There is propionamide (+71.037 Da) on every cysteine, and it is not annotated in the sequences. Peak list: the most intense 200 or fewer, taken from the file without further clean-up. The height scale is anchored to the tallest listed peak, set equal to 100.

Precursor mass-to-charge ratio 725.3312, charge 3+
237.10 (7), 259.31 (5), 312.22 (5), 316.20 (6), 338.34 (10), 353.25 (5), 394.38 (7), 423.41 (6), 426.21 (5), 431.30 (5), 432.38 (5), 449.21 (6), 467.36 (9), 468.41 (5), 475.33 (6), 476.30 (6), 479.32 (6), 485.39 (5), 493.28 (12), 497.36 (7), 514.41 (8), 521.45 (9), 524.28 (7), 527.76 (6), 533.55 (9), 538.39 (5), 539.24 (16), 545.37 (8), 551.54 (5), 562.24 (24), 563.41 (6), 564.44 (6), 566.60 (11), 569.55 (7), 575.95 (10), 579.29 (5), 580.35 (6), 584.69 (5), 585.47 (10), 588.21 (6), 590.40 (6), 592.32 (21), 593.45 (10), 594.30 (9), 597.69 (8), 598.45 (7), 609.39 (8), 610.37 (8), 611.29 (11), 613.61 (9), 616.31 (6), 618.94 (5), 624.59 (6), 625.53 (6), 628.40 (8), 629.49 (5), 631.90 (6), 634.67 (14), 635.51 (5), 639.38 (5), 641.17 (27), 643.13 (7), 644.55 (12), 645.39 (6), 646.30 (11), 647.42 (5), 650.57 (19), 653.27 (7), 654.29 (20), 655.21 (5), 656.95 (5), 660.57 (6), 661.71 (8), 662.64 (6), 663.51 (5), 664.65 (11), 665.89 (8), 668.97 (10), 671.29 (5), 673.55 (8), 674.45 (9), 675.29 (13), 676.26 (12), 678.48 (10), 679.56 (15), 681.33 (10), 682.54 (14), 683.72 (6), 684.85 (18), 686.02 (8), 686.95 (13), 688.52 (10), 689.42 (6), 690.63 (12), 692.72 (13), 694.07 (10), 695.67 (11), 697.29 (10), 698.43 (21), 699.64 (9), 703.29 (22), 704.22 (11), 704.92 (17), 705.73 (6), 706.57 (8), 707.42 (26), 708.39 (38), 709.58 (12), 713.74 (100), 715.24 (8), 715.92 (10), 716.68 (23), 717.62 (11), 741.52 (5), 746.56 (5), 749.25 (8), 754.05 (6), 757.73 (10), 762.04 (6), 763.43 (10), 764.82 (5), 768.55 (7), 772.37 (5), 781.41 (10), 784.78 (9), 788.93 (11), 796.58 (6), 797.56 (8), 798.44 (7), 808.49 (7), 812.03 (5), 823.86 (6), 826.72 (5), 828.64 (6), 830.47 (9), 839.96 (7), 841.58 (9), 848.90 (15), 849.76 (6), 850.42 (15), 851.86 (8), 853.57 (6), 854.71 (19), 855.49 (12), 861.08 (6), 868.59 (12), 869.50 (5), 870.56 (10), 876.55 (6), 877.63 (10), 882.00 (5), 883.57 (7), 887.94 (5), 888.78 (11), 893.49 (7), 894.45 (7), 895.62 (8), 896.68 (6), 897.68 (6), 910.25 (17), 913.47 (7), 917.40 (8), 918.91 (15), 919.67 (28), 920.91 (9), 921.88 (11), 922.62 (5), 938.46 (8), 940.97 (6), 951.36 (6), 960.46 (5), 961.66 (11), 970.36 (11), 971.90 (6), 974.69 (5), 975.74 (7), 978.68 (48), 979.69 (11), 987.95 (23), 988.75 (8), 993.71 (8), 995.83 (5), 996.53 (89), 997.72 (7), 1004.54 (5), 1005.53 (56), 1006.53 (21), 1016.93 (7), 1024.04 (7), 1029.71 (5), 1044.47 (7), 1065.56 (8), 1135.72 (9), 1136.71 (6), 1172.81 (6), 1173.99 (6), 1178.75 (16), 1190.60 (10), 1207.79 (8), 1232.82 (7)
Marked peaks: [(237.10, "y2"), (316.20, "b3"), (467.36, "y4"), (533.55, "b9^2"), (580.35, "y5"), (697.29, "b12^2"), (781.41, "y7"), (854.71, "b15^2"), (918.91, "b16^2"), (978.68, "y17-18^2"), (996.53, "y9"), (997.72, "y9 M+1"), (1065.56, "b9")]
Likeliest peptide: VTDYAEEKEIQSSNLETAM[Oxidation]
Probability correct: 99%
Modifications: oxidation on M19
Precursor error: -0.7 ppm
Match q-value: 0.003
From protein: Huntingtin-interacting protein K (HYPK, Q9NX55)
Species: Homo sapiens
Measured neutral mass: 2172.972 Da
Residues whose order the peaks leave open: V1-D3, Y4-E9, Q11-S12, S13-N14, A18-M19

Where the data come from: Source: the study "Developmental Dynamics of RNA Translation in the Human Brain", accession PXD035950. Organism: Homo sapiens. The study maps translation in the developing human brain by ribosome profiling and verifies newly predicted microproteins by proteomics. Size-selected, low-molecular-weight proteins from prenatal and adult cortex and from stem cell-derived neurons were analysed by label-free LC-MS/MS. Size-selected gel bands cut and in-gel trypsin digested; peptides extracted with acetonitrile/formic acid; nano reverse-phase C18 LC (2.6 µm beads, 30 cm) gradient; LTQ Orbitrap Velos Pro data-dependent MS/MS, label-free. Sample conditions: material: neurons. Digestion was done with trypsin. Instrument: LTQ Orbitrap Velos, CID. The fragment scans are low resolution (about ±0.5 m/z).